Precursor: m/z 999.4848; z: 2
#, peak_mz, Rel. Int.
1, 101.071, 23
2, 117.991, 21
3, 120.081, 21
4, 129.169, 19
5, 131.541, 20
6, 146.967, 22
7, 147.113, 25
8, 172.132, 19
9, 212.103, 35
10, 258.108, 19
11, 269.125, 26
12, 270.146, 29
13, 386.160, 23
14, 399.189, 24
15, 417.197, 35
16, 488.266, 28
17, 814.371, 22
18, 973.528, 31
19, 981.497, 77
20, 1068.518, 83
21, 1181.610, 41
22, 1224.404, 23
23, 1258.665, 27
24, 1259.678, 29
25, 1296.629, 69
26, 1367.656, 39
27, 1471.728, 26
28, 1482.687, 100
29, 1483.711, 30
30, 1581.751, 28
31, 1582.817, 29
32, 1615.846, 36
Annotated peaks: 1482.687 y14 | 1068.518 y10 | 981.497 y9 | 1296.629 y12 | 1181.610 y11 | 1367.656 y13 | 417.197 b4 | 270.146 b3-H2O | 1581.751 y15 | 147.113 y1 | 399.189 b4-H2O | 120.081 immonium F
Match: VSTEVDADLSFDTEASLAK [highly likely]
Modified residues: none; Theoretical neutral mass: 1996.9477 Da; Intensity explained: 53%; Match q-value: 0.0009; Observed mass: 1996.955 Da

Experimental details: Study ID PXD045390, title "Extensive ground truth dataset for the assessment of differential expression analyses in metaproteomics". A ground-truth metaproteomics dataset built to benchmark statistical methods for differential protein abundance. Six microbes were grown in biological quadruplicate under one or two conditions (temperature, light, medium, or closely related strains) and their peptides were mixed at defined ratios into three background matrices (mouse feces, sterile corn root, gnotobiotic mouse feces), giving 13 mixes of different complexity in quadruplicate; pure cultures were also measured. The sample was digested using trypsin. Instrument: Orbitrap Exploris 480, HCD.